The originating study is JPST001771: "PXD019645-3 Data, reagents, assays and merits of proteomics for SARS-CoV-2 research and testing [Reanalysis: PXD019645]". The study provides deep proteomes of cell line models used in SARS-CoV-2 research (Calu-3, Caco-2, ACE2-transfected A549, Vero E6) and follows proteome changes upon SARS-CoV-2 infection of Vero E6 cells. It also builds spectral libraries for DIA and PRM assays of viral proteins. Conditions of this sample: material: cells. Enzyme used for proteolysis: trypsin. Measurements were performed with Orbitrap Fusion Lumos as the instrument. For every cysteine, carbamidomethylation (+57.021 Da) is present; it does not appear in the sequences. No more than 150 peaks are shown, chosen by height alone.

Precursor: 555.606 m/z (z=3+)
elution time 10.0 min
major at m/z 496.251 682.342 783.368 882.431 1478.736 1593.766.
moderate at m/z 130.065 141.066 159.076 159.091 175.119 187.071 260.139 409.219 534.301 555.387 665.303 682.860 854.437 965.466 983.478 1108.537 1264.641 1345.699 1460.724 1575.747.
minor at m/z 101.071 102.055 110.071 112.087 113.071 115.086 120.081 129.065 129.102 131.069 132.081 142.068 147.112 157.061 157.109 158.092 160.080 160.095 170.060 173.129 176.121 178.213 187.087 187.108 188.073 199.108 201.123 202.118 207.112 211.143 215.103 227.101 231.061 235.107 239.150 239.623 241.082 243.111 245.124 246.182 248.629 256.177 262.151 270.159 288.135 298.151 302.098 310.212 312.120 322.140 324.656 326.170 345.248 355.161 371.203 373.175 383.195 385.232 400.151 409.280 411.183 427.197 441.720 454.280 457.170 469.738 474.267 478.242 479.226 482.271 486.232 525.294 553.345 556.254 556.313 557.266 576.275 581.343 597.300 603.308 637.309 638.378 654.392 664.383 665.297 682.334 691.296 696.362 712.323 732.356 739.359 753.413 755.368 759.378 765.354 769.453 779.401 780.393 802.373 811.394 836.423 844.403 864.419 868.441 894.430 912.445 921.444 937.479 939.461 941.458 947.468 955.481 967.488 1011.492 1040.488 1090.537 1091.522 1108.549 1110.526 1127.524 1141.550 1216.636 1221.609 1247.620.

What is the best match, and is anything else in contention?
ADDVRPEVTWSFSR 0.99

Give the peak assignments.
1478.736 = y12+; 496.251 = y4+; 783.368 = b7+; 1593.766 = y13+; 882.431 = b8+; 159.091 = imm W; 983.478 = b9+; 409.219 = y3+; 965.466 = b9-H2O+; 1264.641 = y10+; 159.076 = a2+; 1108.537 = y9+; 854.437 = a8+; 187.071 = b2+; 175.119 = y1+; 665.303 = y5-NH3+; 1575.747 = y13-H2O+; 1345.699 = y11-H2O+; 1460.724 = y12-H2O+; 260.139 = int(TW-CO); 955.481 = a9+; 557.266 = b5+; 302.098 = b3+; 482.271 = int(VRPE); 765.354 = b7-H2O+; 262.151 = y2+; 288.135 = int(TW); 755.368 = a7+; 245.124 = y2-NH3+; 1247.620 = y10-NH3+; 120.081 = imm F; 864.419 = b8-H2O+; 227.101 = int(PE); 207.112 = int(SF-CO); 371.203 = int(DVR); 479.226 = y4-NH3+; 160.095 = imm W isotope; 478.242 = y4-H2O+; 682.334 = y5+; 441.720 = b8++; 1011.492 = y8+; 576.275 = b10-H2O++; 158.092 = y1-NH3+; 256.177 = int(VR); 326.170 = int(PEV); 235.107 = int(SF); 486.232 = int(DDVR); 112.087 = imm R-NH3; 187.108 = int(DV-CO); 199.108 = int(PE-CO); 201.123 = int(VT); 231.061 = int(DD); 188.073 = b2+ isotope; 215.103 = int(DV); 157.109 = y1-H2O+; 173.129 = int(VT-CO); 322.140 = int(SFS); 1090.537 = y9-H2O+; 160.080 = a2+ isotope; 248.629 = y4++; 102.055 = imm E; 1091.522 = y9-NH3+; 176.121 = y1+ isotope; 239.623 = y4-H2O++

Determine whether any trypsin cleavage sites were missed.
None present.

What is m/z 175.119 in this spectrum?
mz=175.119; ion=y1+; description=the last residue (R), charge 1+

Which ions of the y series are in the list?
y1, y2, y3, y4, y5, y8, y9, y10, y12 and y13.

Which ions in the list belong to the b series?
b2, b3, b5, b7, b8 and b9.